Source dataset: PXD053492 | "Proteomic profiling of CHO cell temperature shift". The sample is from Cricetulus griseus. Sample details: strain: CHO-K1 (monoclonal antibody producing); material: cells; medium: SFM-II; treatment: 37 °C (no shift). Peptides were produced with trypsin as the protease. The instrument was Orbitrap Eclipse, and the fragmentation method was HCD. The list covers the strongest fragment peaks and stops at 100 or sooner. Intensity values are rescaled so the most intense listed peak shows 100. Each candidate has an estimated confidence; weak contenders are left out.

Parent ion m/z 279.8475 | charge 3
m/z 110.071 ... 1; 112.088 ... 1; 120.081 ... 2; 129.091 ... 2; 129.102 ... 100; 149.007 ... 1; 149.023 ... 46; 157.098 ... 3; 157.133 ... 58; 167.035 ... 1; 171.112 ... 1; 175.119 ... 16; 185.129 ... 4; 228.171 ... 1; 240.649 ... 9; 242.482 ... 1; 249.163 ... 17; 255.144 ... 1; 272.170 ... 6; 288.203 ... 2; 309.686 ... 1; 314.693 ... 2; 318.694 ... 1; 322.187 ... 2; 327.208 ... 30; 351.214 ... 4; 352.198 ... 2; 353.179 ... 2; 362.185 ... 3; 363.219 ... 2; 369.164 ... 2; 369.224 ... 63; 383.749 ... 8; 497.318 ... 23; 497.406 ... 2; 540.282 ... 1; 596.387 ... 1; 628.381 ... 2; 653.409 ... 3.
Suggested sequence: AIGVKPPR (confidence 99%)
Calculated mass: 836.5232 Da; Explained intensity: 82%; Backbone bonds with an ion: 7 of 7; Neutral mass: 836.521 Da; Order taken from the database: none
Fragment matches: internal GV-CO at 129.10 | y3 at 369.22 | a2 at 157.13 | y6^2+ at 327.21 | y4 at 497.32 | y4^2+ at 249.16 | y1 at 175.12 | y4-NH3^2+ at 240.65 | y7^2+ at 383.75 | y2 at 272.17 | b2 at 185.13 | y3-H2O at 351.21 | internal GV at 157.10 | y6 at 653.41 | y3-NH3 at 352.20 | y2-NH3 at 255.14 | internal VK at 228.17 | y5 at 596.39 | y6-NH3^2+ at 318.69 | imm. R-NH3 at 112.09 | internal IG at 171.11